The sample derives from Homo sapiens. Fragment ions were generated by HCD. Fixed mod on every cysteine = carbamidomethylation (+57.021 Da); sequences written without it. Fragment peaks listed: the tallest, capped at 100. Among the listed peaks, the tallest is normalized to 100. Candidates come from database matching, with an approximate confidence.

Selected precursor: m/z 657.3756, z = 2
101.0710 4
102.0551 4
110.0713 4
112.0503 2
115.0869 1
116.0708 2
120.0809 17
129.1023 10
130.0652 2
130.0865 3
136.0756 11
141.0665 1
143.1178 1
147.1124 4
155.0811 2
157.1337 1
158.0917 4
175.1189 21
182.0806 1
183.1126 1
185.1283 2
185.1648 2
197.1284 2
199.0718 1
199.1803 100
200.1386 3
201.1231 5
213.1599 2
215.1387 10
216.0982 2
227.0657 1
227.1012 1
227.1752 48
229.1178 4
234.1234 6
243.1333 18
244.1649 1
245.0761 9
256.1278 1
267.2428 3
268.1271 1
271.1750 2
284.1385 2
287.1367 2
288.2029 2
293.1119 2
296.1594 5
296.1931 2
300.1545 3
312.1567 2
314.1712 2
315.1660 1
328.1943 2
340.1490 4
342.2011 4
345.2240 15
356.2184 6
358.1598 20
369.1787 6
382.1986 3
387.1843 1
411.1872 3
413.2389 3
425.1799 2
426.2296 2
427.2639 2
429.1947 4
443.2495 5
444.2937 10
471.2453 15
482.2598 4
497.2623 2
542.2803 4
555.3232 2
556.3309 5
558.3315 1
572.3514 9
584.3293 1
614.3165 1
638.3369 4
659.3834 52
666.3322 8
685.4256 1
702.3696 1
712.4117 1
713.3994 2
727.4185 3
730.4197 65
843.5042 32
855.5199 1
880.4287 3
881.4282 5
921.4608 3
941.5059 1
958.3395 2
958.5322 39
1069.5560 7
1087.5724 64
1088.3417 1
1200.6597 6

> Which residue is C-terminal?
R = arginine.

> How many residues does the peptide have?
Peptide length = 12 residues.

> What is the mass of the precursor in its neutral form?
The expression (m/z − 1.00728) × 2 evaluates to 1312.737 Da.

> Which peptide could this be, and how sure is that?
LLEDLASQVGLR
Match confidence: very strong, 99%

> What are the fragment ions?
y1+ = 175.1189, y2+ = 288.2029, y3+ = 345.2240, y4+ = 444.2937, y5+ = 572.3514, y6+ = 659.3834, y7+ = 730.4197, y8+ = 843.5042, y9+ = 958.5322, y10+ = 1087.5724, y11+ = 1200.6597, b2+ = 227.1752, b3+ = 356.2184, b4+ = 471.2453, b5+ = 584.3293, y1-NH3+ = 158.0917, y2-NH3+ = 271.1750, y3-NH3+ = 328.1943, y4-NH3+ = 427.2639, y5-NH3+ = 555.3232, y7-H2O+ = 712.4117, y7-NH3+ = 713.3994, y9-NH3+ = 941.5059, y10-H2O+ = 1069.5560, a2+ = 199.1803, a4+ = 443.2495, a5+ = 556.3309, int. LA-CO = 157.1337, int. LA = 185.1283, int. DL-CO = 201.1231, int. LE-CO = 215.1387, int. SQ = 216.0982, int. ED-H2O = 227.0657, int. DL = 229.1178, int. LE = 243.1333, int. ED = 245.0761, int. ASQ = 287.1367, int. DLA = 300.1545, int. SQV = 315.1660, int. LED-H2O = 340.1490, int. LED = 358.1598, int. DLAS = 387.1843, int. EDLA = 429.1947, immonium Q = 101.0710, immonium E = 102.0551

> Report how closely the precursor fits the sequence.
Computed m/z 657.3748, giving +1.2 ppm error.

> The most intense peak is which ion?
Ion a2+ is the peak at m/z 199.1803: the first 2 residues (LL), charge 1+, minus CO.

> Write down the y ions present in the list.
y1, y2, y3, y4, y5, y6, y7, y8, y9, y10 and y11.

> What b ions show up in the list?
b2, b3, b4 and b5.